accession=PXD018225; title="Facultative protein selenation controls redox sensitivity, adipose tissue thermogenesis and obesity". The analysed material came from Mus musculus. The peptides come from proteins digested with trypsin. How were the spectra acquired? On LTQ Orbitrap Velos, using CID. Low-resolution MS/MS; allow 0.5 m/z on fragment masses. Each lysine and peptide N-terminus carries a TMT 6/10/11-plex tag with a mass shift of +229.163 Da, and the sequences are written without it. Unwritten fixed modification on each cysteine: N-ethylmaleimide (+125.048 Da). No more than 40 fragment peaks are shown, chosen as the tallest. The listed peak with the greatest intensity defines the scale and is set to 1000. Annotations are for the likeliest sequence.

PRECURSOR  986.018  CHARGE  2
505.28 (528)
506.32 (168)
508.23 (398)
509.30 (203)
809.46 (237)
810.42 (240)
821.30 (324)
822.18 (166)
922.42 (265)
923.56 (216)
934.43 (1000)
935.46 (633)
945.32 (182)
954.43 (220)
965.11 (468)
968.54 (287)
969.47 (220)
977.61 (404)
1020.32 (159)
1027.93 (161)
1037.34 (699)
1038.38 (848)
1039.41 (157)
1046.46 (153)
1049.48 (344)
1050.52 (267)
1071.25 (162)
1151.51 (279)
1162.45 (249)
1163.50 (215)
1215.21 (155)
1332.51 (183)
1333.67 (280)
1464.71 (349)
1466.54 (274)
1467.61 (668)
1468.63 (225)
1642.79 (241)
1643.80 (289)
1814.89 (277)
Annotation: y2 at 505.28, y6 at 821.30, y7 at 934.43, y8 at 1049.48, y9 at 1162.45, y11 at 1332.51, b2 at 508.23, b5 at 809.46, b6 at 922.42, b7 at 1037.34, b12 at 1466.54, b11-H2O at 1333.67, y2 isotope at 506.32, y6 isotope at 822.18, y7 isotope at 935.46, y8 isotope at 1050.52, y9 isotope at 1163.50
First choice: YDMGILDLGSGDEK (prob. 0.99)
Mods: only the fixed ones; Calculated monoisotopic mass: 1970.0072 Da; Explained intensity: 49%; Bonds covered: 7 of 13; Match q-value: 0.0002; Protein match: Protein strawberry notch homolog 1 (Sbno1, Q689Z5); Protein positions: 1139-1152; Organism: Mus musculus; Stretches of unproven order: Y1-D2, G4-I5, G9-D12, E13-K14